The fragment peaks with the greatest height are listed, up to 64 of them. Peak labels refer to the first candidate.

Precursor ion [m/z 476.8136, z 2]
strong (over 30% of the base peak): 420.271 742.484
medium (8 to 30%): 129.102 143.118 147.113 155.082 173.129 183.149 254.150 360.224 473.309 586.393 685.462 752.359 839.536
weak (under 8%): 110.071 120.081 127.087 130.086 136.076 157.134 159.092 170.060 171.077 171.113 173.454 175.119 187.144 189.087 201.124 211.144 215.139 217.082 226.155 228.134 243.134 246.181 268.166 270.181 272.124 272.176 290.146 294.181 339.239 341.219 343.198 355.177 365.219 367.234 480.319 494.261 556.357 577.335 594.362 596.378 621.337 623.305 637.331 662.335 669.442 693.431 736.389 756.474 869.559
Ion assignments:
ion	m/z
y1	147.113
y2	246.181
y3	360.224
y4	473.309
y5	586.393
y6	685.462
y7	742.484
y8	839.536
y8++	420.271
b2	211.144
b3	268.166
b4	367.234
b5	480.319
y1-H2O	129.102
y1-NH3	130.086
y3-NH3	343.198
a2	183.149
a4	339.239
PG-CO internal	127.087
PG internal	155.082
LN internal	228.134
PGV internal	254.150
GVI internal	270.181
ILN internal	341.219
PGVILN internal	594.362
Candidate: IPGVILNVK 0.99
Formula: C45H81N11O11 | Matched intensity: 70% | Cleavages seen: 8 of 8 | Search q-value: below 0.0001 | Protein's organism: Sulfurospirillum multivorans

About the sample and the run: Species in the dataset: Sulfurospirillum multivorans and Sulfurospirillum cavolei NBRC 109482. The proteins underwent trypsin digestion. Fragmentation by HCD; spectra measured on Orbitrap Fusion.